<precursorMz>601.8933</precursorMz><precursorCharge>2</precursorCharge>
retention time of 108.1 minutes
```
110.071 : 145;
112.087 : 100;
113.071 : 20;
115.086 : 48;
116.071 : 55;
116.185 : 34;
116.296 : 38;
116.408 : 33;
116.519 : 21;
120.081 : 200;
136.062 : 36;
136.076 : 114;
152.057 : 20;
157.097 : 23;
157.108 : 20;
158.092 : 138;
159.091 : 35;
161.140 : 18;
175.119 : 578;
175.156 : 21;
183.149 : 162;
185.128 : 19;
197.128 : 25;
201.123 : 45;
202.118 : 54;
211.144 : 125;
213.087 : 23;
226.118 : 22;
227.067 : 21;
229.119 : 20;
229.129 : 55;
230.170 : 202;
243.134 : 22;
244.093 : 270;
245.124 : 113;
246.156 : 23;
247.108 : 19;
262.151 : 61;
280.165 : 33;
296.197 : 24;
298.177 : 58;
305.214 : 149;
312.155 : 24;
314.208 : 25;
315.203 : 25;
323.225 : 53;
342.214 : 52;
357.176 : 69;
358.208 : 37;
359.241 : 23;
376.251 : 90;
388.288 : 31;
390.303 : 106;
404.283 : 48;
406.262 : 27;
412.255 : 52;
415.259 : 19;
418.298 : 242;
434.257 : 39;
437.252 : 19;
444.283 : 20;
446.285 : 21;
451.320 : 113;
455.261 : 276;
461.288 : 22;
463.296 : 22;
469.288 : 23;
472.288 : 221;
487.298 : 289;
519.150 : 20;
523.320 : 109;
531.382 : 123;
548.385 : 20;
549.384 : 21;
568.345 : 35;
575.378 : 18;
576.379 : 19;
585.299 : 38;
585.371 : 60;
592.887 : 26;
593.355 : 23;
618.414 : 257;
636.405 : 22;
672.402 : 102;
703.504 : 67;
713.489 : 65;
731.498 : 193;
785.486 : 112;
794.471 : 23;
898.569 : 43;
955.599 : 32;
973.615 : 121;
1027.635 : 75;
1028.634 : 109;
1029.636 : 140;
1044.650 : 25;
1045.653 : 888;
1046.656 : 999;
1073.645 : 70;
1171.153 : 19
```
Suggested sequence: (tmtpro)-LISLPLSR, probability 0.99
Modified residues: a TMTpro tag on the N-terminus; Precursor error: +0.1 ppm; Matched intensity: 35%; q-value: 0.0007; Protein: Chromatin accessibility complex protein 1 (CHRAC1, Q9NRG0); Organism: Homo sapiens
Fragment matches: 175.119 is y1; 262.151 is y2; 472.288 is y4; 585.371 is y5; 672.402 is y6; 785.486 is y7; 418.298 is b1; 531.382 is b2; 618.414 is b3; 731.498 is b4; 157.108 is y1-H2O; 158.092 is y1-NH3; 245.124 is y2-NH3; 358.208 is y3-NH3; 455.261 is y4-NH3; 568.345 is y5-NH3; 713.489 is b4-H2O; 390.303 is a1; 703.504 is a4; 592.887 is parent-H2O^2; 280.165 is internal SLP-H2O; 296.197 is internal ISL-H2O; 298.177 is internal SLP; 314.208 is internal ISL; 112.087 is immonium R-NH3; 305.214 is tag ion

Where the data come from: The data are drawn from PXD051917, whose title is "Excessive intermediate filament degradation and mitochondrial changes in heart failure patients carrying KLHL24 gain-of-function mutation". Species of origin: Homo sapiens. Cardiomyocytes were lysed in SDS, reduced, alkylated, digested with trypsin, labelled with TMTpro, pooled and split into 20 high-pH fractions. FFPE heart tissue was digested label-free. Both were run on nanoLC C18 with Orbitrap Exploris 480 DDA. The protease used was trypsin. Fragmentation: HCD; instrument: Orbitrap Exploris 480.